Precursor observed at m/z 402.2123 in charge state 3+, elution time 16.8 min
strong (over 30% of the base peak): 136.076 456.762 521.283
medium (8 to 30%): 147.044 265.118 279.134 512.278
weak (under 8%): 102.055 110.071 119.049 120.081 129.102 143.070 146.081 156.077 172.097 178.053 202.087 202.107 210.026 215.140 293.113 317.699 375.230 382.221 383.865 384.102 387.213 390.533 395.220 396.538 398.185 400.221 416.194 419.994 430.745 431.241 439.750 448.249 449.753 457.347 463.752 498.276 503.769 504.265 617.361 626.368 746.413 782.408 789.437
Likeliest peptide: YEIARRHPY [99%]
Elemental formula: C55H81N17O14
Backbone bonds with an ion: 6 of 8
Stretches of unproven order: A4-R6
Fragment ions: y8++ at 521.283 | immonium Y at 136.076 | y7++ at 456.762 | b8++ at 512.278 | a2 at 265.118 | y2 at 279.134 | immonium H at 110.071 | b7++ at 463.752 | y6++ at 400.221 | y7-NH3++ at 448.249 | b2 at 293.113 | immonium E at 102.055 | p-NH3+++ at 396.538 | b6 at 789.437 | b8-NH3++ at 503.769 | b6++ at 395.220 | y6-NH3 at 782.408 | y3-H2O at 398.185 | y3 at 416.194

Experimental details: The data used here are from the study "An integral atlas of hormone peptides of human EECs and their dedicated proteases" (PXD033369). The sample under study is from Homo sapiens. Conditions of this sample: genotype: CPE knockout. Digestion: none; peptides measured without protease treatment. Run on Orbitrap Exploris 480.